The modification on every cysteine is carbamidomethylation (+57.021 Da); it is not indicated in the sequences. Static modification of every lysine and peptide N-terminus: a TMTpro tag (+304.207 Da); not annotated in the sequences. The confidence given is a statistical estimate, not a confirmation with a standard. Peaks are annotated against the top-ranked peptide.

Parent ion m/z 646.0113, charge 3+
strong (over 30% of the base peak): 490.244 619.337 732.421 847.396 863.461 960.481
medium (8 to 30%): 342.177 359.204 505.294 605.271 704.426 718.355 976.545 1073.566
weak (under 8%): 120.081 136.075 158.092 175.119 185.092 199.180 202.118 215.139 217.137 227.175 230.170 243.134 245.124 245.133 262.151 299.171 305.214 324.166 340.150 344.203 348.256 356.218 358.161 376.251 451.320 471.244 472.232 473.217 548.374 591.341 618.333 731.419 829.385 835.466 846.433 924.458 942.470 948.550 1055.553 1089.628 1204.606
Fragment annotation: 732.421 [b4], 619.337 [b3], 863.461 [b5], 490.244 [y4], 847.396 [y7], 960.481 [y8], 718.355 [y6], 1073.566 [y9], 605.271 [y5], 976.545 [b6], 704.426 [a4], 359.204 [y3], 342.177 [y3-NH3], 505.294 [b2], 1204.606 [y10], 175.119 [y1], 376.251 [b1], 829.385 [y7-H2O], 243.134 [int(LE)], 199.180 [int(LL-CO)], 215.139 [int(LE-CO)], 591.341 [a3], 217.137 [int(IM-CO)], 473.217 [y4-NH3], 835.466 [a5], 227.175 [int(LL)], 340.150 [int(ELD-H2O)], 348.256 [a1], 356.218 [int(LLE)], 245.133 [int(IM)], 472.232 [y4-H2O], 185.092 [int(PS)], 358.161 [int(ELD)], 1055.553 [y9-H2O], 305.214 [cleaved tag], 471.244 [int(LELD)], 948.550 [a6], 846.433 [b5-NH3], 262.151 [y2], 942.470 [y8-H2O], 1089.628 [b7], 245.124 [y2-NH3], 158.092 [y1-NH3]
Proposed sequence: AENIMLLELDMPSR, 0.99
PTMs: only the fixed ones | Mass error: -0.5 ppm | Intensity explained: 97% | Backbone bonds with an ion: 13 of 13 | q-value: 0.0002 | Protein match: Kinesin-like protein (Kif3b, A0ABK0LAF7) | Location: 657-670 | Stretches of unproven order: none

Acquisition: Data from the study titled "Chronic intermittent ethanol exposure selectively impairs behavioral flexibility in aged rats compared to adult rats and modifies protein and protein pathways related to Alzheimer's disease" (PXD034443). The biological material was derived from Rattus norvegicus. Conditions of this sample: material: hippocampus; time: young adult (8 weeks old at start); tmt mix: ethanol gavage and water gavage rats; fraction: 24. Peptides were generated by digestion with trypsin. Spectra from Q Exactive HF.